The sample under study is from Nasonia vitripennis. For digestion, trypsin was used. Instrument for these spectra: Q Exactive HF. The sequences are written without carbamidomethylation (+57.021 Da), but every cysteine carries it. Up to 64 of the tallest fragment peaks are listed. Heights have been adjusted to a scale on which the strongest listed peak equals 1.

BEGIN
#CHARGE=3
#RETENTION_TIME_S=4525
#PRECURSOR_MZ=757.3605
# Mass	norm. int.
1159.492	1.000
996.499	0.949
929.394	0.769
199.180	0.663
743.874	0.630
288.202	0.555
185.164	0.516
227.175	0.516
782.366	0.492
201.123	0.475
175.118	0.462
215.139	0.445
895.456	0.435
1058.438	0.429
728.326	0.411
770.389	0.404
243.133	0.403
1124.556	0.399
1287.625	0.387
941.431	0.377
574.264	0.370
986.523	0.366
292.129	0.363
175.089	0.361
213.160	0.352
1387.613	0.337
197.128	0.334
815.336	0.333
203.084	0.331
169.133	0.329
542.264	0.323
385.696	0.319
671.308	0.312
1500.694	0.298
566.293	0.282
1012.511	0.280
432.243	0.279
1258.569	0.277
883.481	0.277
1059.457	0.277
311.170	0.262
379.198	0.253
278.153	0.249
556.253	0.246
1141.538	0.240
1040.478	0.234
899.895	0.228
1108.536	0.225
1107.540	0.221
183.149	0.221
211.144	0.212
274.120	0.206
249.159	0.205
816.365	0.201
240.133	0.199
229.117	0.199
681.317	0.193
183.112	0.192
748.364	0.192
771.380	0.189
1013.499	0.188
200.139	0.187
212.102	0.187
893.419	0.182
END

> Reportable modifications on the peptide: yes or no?
None to report.

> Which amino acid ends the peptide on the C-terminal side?
Lysine, written K.

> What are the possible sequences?
MAASVNPVIEVTENSGEYTMK (99%)

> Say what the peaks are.
* 175.089 = a2
* 203.084 = b2
* 274.120 = b3
* 278.153 = y2
* 311.170 = int(VNP)
* 379.198 = y3
* 542.264 = y4
* 556.253 = b6-H2O
* 574.264 = b6
* 671.308 = b7
* 728.326 = y6
* 770.389 = b8
* 883.481 = b9
* 929.394 = y8
* 1012.511 = b10
* 1058.438 = y9
* 1159.492 = y10
* 1258.569 = y11
* 1387.613 = y12
* 1500.694 = y13
Probably mixed in: LLYQTLTDYDIR [z=2] - y1 175.118, b2 227.175, y2 288.202, y4 566.293, y5 681.317, y6 782.366, y7 895.456, y8 996.499, y9 1124.556, y10 1287.625